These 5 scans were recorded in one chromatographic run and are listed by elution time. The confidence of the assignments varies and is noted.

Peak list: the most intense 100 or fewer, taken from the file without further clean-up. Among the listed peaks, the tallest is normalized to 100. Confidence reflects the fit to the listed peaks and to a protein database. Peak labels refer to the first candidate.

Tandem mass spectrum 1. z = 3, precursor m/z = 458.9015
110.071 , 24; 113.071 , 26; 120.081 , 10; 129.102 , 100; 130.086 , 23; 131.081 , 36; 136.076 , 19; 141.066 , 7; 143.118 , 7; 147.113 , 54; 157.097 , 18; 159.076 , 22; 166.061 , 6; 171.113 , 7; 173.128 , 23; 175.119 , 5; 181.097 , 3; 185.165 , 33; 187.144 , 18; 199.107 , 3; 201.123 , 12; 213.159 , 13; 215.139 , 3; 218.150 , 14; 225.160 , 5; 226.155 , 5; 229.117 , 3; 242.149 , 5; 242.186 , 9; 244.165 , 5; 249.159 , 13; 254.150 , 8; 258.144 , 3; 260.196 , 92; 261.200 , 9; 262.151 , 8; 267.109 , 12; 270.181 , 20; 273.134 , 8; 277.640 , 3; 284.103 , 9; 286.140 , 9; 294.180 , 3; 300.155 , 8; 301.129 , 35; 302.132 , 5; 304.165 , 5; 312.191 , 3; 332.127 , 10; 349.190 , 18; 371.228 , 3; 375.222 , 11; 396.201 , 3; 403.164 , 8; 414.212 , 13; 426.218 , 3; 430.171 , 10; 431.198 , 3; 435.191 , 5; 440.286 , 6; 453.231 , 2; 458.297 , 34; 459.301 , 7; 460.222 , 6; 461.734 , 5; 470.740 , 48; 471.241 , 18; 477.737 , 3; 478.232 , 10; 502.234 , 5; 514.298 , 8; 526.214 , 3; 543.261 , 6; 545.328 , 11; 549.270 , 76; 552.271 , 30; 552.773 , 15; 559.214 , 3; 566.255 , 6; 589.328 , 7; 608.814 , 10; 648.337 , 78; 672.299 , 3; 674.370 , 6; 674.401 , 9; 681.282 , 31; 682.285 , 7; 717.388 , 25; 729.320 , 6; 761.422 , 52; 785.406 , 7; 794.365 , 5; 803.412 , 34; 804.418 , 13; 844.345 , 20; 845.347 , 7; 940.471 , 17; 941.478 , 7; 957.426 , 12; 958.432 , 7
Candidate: no peptide assigned

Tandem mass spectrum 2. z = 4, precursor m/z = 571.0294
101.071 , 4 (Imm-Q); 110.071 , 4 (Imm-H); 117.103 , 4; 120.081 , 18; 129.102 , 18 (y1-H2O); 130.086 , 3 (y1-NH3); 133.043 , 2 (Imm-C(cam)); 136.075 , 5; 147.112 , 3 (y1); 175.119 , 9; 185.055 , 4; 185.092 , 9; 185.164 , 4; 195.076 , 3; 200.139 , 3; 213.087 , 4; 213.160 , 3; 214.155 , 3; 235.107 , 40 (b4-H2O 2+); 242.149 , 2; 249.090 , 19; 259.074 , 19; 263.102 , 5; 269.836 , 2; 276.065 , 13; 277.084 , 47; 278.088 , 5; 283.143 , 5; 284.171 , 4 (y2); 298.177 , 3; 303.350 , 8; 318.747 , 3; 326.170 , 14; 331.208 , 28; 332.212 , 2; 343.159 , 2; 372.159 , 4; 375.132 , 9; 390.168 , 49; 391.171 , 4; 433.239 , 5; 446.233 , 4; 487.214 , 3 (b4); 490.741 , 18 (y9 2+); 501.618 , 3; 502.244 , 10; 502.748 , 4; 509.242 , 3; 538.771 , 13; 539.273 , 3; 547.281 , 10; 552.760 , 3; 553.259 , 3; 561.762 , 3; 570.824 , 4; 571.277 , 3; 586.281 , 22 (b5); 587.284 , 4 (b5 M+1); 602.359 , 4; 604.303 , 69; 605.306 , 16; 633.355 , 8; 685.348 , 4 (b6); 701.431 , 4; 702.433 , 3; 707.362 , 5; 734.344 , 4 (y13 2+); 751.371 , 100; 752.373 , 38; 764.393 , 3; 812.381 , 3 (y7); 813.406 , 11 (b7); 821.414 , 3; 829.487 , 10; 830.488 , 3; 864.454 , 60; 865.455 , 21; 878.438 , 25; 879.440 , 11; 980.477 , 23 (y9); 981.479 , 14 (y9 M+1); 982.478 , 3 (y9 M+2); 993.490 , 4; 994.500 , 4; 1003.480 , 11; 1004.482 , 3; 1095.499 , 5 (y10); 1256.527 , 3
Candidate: DKDQVVQIVC[+57.0215]DPADNAEVHK at M+1
Chance of being right: 0.90
Modifications: carbamidomethylation on C10
Calculated monoisotopic mass: 2279.0852 Da
Intensity explained: 20%
Cleavages seen: 9 of 19
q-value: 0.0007

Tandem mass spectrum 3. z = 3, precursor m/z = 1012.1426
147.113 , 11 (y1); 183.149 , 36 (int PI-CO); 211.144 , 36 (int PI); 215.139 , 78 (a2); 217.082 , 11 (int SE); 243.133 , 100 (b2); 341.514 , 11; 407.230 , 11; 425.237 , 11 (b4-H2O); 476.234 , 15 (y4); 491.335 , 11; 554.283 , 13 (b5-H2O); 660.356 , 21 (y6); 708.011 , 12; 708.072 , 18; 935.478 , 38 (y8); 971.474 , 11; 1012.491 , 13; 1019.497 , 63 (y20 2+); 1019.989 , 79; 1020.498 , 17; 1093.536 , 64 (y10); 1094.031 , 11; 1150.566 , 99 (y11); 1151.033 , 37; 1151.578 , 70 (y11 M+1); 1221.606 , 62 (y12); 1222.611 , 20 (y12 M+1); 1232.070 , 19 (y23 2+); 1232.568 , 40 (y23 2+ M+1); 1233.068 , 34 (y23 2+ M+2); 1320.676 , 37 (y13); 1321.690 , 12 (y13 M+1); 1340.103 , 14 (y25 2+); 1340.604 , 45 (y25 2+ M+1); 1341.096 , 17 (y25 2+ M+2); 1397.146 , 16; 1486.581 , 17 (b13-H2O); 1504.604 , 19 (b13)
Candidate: ELLSEYDFPGDDTPIVAGSAFQALEEAK and a sodium ion in place of a proton (+21.982 Da), position not fixed by the fragments
Chance of being right: 0.40

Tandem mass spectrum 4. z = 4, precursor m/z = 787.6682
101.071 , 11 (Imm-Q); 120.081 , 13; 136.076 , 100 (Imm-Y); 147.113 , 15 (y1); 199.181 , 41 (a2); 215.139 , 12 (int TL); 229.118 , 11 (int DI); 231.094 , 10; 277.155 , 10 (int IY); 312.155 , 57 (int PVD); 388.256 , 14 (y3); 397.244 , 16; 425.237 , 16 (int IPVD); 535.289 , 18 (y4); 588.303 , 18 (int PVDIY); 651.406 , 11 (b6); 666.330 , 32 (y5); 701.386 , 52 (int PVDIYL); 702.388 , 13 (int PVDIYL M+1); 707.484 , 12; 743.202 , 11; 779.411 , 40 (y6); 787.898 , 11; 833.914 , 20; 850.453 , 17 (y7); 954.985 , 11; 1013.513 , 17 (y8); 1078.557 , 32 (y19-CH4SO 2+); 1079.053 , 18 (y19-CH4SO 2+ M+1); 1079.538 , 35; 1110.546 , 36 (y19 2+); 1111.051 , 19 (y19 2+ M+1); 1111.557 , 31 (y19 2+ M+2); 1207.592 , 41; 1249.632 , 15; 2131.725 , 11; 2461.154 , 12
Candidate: IIPVDIYLPGC[+57.0215]APRPETLQYALMM[+15.9949]LQK at M+1
Chance of being right: 0.90
Modifications: carbamidomethylation on C11 and oxidation on M24
Calculated monoisotopic mass: 3145.6378 Da
Intensity explained: 75%
Cleavages seen: 9 of 26
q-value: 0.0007

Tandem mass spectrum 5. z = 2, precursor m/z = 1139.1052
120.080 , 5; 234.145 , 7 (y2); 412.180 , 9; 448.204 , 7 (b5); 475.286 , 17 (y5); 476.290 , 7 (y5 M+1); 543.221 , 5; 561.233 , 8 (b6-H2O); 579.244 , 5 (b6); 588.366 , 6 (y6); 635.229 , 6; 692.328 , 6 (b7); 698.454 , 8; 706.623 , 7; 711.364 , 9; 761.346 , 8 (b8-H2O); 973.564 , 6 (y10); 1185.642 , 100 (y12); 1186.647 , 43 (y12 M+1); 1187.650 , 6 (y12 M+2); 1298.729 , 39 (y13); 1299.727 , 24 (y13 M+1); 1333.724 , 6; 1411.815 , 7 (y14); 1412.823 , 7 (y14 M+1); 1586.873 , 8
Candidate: STTSAMLSSIIPN[+0.9840]SNALIGAISK
Chance of being right: 0.80
Runners-up: STTSAMLSSIIPNSN[+0.9840]ALIGAISK, 0.10
Too few site-determining ions to place the modification firmly.

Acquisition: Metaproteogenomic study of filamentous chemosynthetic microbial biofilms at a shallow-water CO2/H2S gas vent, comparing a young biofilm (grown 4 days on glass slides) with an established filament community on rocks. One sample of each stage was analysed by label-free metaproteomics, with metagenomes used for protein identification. Experimental condition: organism: microbial mat metagenome (Epsilon- and Gammaproteobacteria); material: filamentous microbial biofilm; setting: shallow-water marine gas vent, about 3 m depth; extract: total protein, Laemmli buffer and urea, in-gel trypsin digest; method: label-free nanoLC-MS/MS, C18, Q Exactive HF, data-dependent acquisition. Digestion enzyme: trypsin.